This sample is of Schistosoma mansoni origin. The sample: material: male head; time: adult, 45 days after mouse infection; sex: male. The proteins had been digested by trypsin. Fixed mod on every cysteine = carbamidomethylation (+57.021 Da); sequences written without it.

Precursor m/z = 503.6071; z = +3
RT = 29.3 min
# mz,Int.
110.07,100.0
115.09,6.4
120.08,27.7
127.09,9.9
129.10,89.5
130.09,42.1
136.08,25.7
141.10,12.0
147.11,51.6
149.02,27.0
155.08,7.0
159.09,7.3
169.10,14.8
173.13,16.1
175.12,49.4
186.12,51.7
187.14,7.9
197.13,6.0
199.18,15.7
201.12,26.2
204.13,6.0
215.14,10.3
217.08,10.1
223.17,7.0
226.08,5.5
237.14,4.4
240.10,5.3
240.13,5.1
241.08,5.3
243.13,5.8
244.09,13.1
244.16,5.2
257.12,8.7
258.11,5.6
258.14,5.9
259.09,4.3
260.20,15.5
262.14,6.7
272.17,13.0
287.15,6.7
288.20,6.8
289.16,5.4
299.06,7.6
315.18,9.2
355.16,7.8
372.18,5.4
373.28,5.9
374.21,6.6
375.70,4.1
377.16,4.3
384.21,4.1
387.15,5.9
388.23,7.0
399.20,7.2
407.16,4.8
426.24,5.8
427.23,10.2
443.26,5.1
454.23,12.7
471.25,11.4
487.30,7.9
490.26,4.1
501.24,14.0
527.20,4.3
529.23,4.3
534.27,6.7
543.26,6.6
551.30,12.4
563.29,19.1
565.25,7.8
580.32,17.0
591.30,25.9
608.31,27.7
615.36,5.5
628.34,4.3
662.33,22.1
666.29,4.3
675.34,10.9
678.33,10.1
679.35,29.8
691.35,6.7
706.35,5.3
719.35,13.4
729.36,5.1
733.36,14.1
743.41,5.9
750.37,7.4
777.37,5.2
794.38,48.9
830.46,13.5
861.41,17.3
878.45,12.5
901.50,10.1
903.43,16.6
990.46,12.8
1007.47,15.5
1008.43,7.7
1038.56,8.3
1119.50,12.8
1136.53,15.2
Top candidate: KENVHAAQEELLK
Confidence: 0.99
Competing matches: nothing close
Error: +0.0 ppm
Bond coverage: 9 of 12
Source protein: Fructose-bisphosphate aldolase (P53442)
Species: Schistosoma mansoni
Order not fixed by the main ion series: K1-E2, N3-V4
Assigned peaks: 110.07 imm(H), 129.10 y1-H2O, 130.09 y1-NH3, 147.11 y1, 187.14 y3++, 240.13 b2-H2O, 258.14 b2, 260.20 y2, 355.16 b3-NH3, 372.18 int. EEL, 373.28 y3, 375.70 b7++, 387.15 int. QEE, 443.26 a4, 454.23 b4-NH3, 471.25 b4, 580.32 a5, 608.31 b5, 662.33 b6-NH3, 679.35 b6, 733.36 b7-NH3, 830.46 y7, 861.41 b8-NH3, 878.45 b8, 901.50 y8, 990.46 b9-NH3, 1038.56 y9, 1119.50 b10-NH3, 1136.53 b10